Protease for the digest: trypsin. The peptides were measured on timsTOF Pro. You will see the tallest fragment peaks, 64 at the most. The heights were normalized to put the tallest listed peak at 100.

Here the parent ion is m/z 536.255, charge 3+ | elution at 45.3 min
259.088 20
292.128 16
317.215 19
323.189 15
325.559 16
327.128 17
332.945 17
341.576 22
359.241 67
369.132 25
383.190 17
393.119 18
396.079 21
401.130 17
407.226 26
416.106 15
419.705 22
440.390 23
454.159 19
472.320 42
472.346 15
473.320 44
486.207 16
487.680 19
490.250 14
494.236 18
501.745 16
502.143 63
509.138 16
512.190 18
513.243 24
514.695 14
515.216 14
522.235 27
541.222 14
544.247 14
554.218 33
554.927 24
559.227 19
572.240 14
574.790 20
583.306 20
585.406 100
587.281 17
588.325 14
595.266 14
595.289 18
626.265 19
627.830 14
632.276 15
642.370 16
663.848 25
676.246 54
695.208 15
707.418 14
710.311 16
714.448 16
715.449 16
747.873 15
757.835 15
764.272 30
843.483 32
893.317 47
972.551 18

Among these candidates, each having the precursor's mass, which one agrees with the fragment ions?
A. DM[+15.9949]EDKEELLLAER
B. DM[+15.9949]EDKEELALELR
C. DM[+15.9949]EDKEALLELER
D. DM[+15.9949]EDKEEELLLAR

Best fit: D
The number of matched b and y ions is 5 for A, 5 for B, 3 for C and 8 for D.

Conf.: near certain
Peaks accounted for:
y3 359.241
y4 472.320
b9-H2O++ 559.227
y5 585.406
y11-H2O++ 663.848
y6 714.448
b6 764.272
y7 843.483
b7 893.317
y8 972.551